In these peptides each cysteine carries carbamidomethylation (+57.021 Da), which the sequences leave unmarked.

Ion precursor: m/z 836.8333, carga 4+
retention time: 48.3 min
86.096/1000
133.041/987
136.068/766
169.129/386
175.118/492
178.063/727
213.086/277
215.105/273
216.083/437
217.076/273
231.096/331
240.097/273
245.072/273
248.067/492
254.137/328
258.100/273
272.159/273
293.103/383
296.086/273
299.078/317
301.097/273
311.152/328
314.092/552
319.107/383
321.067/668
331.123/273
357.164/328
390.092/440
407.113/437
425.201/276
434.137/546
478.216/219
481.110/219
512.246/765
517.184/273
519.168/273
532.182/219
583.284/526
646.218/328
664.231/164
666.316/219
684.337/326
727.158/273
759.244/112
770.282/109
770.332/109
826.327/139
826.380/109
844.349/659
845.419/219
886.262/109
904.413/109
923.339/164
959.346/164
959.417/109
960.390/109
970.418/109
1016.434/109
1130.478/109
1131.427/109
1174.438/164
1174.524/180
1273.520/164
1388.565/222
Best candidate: CSADETPVCCCMDVGTIVDNTDCTASYSR
Chance of being right: 90%
Intensity explained: 45% | Neutral mass: 3343.304 Da
Interpreted peaks:
86.096  L/I immonium
133.041  a1+
175.118  y1+
248.067  b2+
272.159  int. GTI
301.097  b3-H2O+
319.107  b3+
331.123  int. DNT
357.164  int. PVC
425.201  y3+
434.137  b4+
512.246  y4+
517.184  int. PVCC
583.284  y5+
646.218  b6-H2O+
664.231  b6+
666.316  y6-H2O+
684.337  y6+
826.327  y7-H2O+
844.349  y7+
959.417  y8+
1174.438  y10+
1388.565  y12+

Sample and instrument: Enzyme used for proteolysis: trypsin.